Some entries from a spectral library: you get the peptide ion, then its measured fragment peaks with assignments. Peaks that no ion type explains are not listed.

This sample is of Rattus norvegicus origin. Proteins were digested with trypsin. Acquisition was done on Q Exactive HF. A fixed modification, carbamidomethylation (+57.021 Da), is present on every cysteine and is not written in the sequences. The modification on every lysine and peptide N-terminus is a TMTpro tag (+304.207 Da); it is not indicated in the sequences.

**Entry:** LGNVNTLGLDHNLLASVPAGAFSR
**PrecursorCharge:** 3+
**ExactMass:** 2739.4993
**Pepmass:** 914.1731
mass/charge|Abund|label
110.071|473|immonium H
120.081|173|immonium F
175.119|115|y(1)
226.119|54|internal PAG
252.109|88|internal HN
297.157|49|internal PAGA
305.214|105|tag ion
418.299|143|b(1)
537.277|55|y(5)
589.363|168|b(3)
688.342|128|y(7)-17
688.432|232|b(4)
705.368|936|y(7)
767.919|56|b(12)-18^2
802.475|200|b(5)
804.435|207|y(8)
873.457|87|y(9)-18
885.511|125|b(6)-18
891.468|545|y(9)
903.525|382|b(6)
962.506|926|y(10)
998.597|91|b(7)-18
1016.607|188|b(7)
1073.629|224|b(8)
1075.590|829|y(11)
1186.712|123|b(9)
1188.674|537|y(12)
1302.722|631|y(13)
1438.797|367|b(11)
1439.776|245|y(14)
1524.845|208|a(12)
1535.819|101|b(12)-17
1537.781|53|y(15)-17
1552.840|999|b(12)
1554.803|141|y(15)
1637.929|162|a(13)
1648.903|78|b(13)-17
1665.924|572|b(13)
1724.909|202|y(17)
1751.018|61|a(14)
1760.988|58|b(14)-18
1779.009|244|b(14)
1833.022|53|b(15)-17
1837.991|59|y(18)
1850.047|157|b(15)
1919.068|200|b(16)-18
2018.138|80|b(17)-18
2323.215|57|y(23)
2740.495|726|p
//
Certainty: 99%

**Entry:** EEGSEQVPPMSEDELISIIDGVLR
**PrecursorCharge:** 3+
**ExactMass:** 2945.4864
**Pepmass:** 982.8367
mass/charge|Abund|label
175.119|51|y(1)
195.113|14|internal PP
199.071|24|internal SE-18
201.105|24|internal PM-28
217.082|16|internal SE
229.100|15|internal PM
240.098|23|internal EQ-18
258.108|12|internal EQ
271.176|14|y(2)-17
288.203|25|y(2)
316.132|16|internal PMS
326.153|41|internal PPM
413.185|31|internal PPMS
434.257|58|b(1)
444.293|255|y(4)
542.227|34|internal PPMSE
559.320|48|y(5)
560.202|22|internal PMSED
563.299|50|b(2)
620.321|83|b(3)
657.255|93|internal PPMSED
672.404|96|y(6)
679.357|22|a(4)
689.245|18|internal PMSEDE
689.342|91|b(4)-18
707.353|130|b(4)
785.488|69|y(7)
808.401|28|a(5)
818.384|70|b(5)-18
836.395|217|b(5)
872.519|302|y(8)
936.459|95|a(6)
946.445|51|b(6)-18
964.454|647|b(6)
985.604|177|y(9)
1035.528|104|a(7)
1046.502|14|b(7)-17
1063.522|590|b(7)
1098.688|92|y(10)
1160.577|12|b(8)
1209.716|12|y(11)-18
1227.730|90|y(11)
1342.758|77|y(12)
1471.800|46|y(13)
1558.832|106|y(14)
1689.873|46|y(15)
1768.913|22|y(16)-18
1786.925|144|y(16)
1865.967|73|y(17)-18
1883.977|999|y(17)
//
Certainty: 99%

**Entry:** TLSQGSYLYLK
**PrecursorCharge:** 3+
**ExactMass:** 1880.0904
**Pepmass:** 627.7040
mass/charge|Abund|label
136.076|999|immonium Y
186.087|11|internal QG
198.087|23|internal SQ-18
201.123|12|internal LS
216.098|27|internal SQ
223.108|26|internal SY-28
249.160|111|internal YL-28
251.103|14|internal SY
277.155|48|internal YL
305.216|92|tag ion
406.262|104|b(1)
451.320|660|y(1)
491.352|11|a(2)
501.334|31|b(2)-18
519.346|248|b(2)
564.404|509|y(2)
578.382|15|a(3)
588.368|121|b(3)-18
606.378|204|b(3)
706.443|14|a(4)
716.426|130|b(4)-18
727.468|442|y(3)
734.437|132|b(4)
774.434|11|b(5)-17
791.458|284|b(5)
840.551|98|y(4)
850.496|76|a(6)
860.480|669|b(6)-18
878.490|450|b(6)
1003.615|16|y(5)
1013.561|110|a(7)
1023.543|147|b(7)-18
1041.554|284|b(7)
1126.642|14|a(8)
1154.639|96|b(8)
//
Certainty: 99%